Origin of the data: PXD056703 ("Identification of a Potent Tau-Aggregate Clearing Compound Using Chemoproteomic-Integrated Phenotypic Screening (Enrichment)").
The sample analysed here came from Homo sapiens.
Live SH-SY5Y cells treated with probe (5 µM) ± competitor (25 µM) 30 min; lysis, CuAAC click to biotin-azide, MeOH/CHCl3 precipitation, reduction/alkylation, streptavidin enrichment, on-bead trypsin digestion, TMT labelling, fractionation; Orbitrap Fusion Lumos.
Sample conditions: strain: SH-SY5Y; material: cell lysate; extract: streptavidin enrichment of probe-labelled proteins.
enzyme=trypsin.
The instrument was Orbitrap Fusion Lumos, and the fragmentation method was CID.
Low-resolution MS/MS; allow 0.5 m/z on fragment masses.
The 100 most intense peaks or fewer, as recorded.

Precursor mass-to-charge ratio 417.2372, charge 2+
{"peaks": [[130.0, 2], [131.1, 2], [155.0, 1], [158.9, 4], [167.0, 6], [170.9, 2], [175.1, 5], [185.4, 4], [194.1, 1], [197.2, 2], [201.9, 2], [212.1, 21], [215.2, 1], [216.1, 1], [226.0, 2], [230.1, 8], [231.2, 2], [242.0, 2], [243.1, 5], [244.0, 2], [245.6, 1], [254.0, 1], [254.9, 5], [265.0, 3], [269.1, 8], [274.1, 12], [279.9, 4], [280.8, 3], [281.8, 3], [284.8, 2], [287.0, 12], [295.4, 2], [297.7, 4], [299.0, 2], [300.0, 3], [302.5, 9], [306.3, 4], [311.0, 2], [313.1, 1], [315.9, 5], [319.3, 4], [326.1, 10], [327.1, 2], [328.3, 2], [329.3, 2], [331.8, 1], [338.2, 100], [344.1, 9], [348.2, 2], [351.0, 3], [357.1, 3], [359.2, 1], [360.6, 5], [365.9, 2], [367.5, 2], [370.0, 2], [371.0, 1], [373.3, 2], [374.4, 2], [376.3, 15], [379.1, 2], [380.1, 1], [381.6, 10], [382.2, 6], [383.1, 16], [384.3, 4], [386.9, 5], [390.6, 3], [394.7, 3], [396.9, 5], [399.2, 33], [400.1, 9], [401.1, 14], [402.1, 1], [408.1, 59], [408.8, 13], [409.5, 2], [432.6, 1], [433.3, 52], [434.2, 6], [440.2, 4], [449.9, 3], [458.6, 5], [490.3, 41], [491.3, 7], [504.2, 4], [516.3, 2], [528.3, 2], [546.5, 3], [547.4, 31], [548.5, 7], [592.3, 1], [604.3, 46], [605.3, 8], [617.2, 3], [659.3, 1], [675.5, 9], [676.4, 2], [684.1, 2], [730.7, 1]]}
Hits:
1. ASAGGGGK[TMT6plex] (prob. 0.99)
Modifications: a TMT 6/10/11-plex tag on K8
Error: -0.9 ppm
Explained intensity: 67%
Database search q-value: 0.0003
From protein: Propionyl-CoA carboxylase alpha chain, mitochondrial (PCCA, P05165)
Protein's organism: Homo sapiens
Measured neutral mass: 832.460 Da
Order not fixed by the main ion series: none
Peak annotations: 338.2 = y6++, 408.1 = precursor-H2O++, 433.3 = y2, 604.3 = y5, 490.3 = y3, 547.4 = y4, 212.1 = b3-H2O, 383.1 = b6-H2O, 376.3 = y1, 401.1 = b6, 274.1 = y4++, 287.0 = b4, 326.1 = b5-H2O, 381.6 = y7++, 675.5 = y6, 344.1 = b5, 230.1 = b3, 605.3 = y5 isotope, 269.1 = b4-H2O, 548.5 = y4 isotope, 491.3 = y3 isotope, 434.2 = y2 isotope, 440.2 = b7-H2O, 676.4 = y6 isotope, 402.1 = b6 isotope